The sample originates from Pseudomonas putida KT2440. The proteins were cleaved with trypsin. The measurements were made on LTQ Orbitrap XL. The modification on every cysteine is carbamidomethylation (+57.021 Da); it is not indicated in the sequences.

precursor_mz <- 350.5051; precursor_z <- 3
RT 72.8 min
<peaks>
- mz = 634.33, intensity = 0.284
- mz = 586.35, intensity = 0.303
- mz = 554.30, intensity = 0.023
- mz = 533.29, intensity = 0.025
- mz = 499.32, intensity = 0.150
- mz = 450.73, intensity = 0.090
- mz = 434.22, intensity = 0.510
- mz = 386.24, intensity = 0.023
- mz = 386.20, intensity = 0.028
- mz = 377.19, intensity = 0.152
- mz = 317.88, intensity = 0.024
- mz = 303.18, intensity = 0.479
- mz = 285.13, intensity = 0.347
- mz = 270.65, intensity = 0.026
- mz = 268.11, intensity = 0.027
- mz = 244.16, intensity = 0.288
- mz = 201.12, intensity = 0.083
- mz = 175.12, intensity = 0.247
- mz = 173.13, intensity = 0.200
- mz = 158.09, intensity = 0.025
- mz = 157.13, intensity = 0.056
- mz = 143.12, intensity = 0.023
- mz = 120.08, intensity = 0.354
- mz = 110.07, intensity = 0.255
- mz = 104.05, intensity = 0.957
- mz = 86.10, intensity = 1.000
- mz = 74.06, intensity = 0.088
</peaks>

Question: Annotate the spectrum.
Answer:
y1: 175.12
y3: 303.18
y4: 434.22
y5: 533.29
y6: 634.33
y7++: 386.20
y1-NH3: 158.09
y7-H2O++: 377.19
y8-H2O++: 450.73
int(TV-CO): 173.13
int(TV): 201.12
int(FH): 285.13
Imm-T: 74.06
Imm-M: 104.05
Imm-H: 110.07
Imm-F: 120.08

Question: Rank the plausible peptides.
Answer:
* MFHTVMGAR: 99%

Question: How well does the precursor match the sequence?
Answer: m/z calculated: 350.5055. Resulting error: -1.1 ppm.

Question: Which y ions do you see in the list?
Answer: y1, y3, y4, y5, y6 and y7.

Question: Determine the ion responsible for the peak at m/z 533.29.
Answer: That peak, m/z 533.29, is y5: the last 5 residues (VMGAR), charge 1+.

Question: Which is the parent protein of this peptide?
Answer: Uncharacterized protein (PP_5488, A0A140FW42), residues 1 to 9.